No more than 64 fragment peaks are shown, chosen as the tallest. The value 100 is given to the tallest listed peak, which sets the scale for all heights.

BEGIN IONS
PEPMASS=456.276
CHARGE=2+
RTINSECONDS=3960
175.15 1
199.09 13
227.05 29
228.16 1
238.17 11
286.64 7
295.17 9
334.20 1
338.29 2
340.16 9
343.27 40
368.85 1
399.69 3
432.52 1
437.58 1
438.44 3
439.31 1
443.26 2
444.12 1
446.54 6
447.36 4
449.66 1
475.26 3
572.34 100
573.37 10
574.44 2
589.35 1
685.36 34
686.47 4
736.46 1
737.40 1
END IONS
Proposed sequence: LLLPHYR, 0.99
Molecular formula: C44H70N12O9
Theoretical neutral mass: 910.5389 Da
Bond coverage: 5 of 6
Precursor neutral mass: 910.537 Da
Stretches of unproven order: Y6-R7
Interpreted peaks: y4 = 572.34; y5(2+) = 343.27; y5 = 685.36; b2 = 227.05; a2 = 199.09; y4+i = 573.37; b3 = 340.16; y4(2+) = 286.64; y5+i = 686.47; y3 = 475.26; y6(2+) = 399.69; y2 = 338.29

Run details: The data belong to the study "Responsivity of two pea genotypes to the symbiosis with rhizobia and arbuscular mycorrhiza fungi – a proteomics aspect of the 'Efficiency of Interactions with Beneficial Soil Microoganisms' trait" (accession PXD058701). The biological material was derived from Lathyrus oleraceus. Conditions of this sample: strain: k-3358 (low responsive); material: root; treatment: non-inoculated control; time: 4 weeks growth; medium: non-sterile soil. The proteins were cleaved with trypsin. The spectra come from LTQ Orbitrap, and fragmentation was by CID. Fragment masses are of low resolution, good to about 0.5 m/z.